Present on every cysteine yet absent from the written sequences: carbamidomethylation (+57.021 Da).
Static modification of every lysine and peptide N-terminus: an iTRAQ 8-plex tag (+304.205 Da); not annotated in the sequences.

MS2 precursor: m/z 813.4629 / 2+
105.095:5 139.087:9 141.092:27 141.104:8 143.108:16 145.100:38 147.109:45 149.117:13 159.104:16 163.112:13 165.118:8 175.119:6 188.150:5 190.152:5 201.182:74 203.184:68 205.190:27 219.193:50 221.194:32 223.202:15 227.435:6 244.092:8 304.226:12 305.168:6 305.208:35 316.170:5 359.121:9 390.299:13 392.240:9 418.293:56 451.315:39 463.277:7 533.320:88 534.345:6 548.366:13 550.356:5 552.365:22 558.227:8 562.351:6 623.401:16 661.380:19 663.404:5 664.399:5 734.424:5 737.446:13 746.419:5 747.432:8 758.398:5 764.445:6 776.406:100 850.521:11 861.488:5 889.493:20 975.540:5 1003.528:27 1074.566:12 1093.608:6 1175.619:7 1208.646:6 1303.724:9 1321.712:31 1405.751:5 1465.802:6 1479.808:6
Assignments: {"451.315": "y1 +K", "552.365": "y2 +T", "623.401": "y3 +A", "737.446": "y4 +N", "850.521": "y5 +I", "1093.608": "y7 +QD", "1208.646": "y8 +D", "418.293": "b1 +L", "533.320": "b2 +D", "661.380": "b3 +Q", "776.406": "b4 +D", "889.493": "b5 +I", "1003.528": "b6 +N", "1074.566": "b7 +A", "1175.619": "b8 +T", "534.345": "y2-H2O", "758.398": "b4-H2O", "390.299": "a1", "861.488": "a5", "975.540": "a6", "359.121": "int DQD"}
Hits:
  LDQDINATK (prob. 99%)
Modified residues: only the fixed ones | Molecular formula: C56[13C]14H120N18[15N]2O23 | Theoretical neutral mass: 1624.9246 Da | Error: -8.2 ppm | Share of listed intensity explained: 41% | Species: Capra hircus | Measured neutral mass: 1624.911 Da

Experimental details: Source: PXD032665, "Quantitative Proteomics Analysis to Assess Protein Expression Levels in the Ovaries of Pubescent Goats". Taxon: Capra hircus. Sample details: strain: Anhui white goat; material: ovary; itraq mix: prepubertal and pubertal ovaries. Digestion was done with trypsin. Acquisition instrument: Q Exactive HF.